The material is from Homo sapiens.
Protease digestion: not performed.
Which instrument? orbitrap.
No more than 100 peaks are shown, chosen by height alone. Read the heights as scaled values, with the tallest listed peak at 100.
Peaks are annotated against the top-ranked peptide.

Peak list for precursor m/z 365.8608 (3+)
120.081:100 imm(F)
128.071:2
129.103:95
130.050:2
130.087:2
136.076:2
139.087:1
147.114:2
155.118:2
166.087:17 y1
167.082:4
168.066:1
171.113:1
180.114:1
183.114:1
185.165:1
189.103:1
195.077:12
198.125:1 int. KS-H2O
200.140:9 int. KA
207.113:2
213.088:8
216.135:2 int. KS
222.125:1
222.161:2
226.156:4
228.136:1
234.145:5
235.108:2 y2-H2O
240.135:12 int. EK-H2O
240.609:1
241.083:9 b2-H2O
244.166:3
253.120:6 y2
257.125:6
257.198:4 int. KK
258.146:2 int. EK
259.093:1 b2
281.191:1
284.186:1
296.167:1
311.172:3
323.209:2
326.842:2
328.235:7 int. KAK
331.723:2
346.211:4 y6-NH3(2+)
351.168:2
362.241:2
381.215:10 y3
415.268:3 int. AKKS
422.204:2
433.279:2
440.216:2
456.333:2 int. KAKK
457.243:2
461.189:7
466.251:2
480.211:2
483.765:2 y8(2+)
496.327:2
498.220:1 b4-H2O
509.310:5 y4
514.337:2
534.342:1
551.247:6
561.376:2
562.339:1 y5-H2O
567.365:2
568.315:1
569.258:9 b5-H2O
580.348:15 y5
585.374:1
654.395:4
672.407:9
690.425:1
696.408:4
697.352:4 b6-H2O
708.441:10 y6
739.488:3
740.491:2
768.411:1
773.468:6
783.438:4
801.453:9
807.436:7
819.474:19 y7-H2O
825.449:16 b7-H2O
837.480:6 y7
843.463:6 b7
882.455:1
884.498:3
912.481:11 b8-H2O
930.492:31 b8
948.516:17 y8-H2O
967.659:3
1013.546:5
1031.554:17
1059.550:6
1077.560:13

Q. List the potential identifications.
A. EEEKAKKSF (0.99)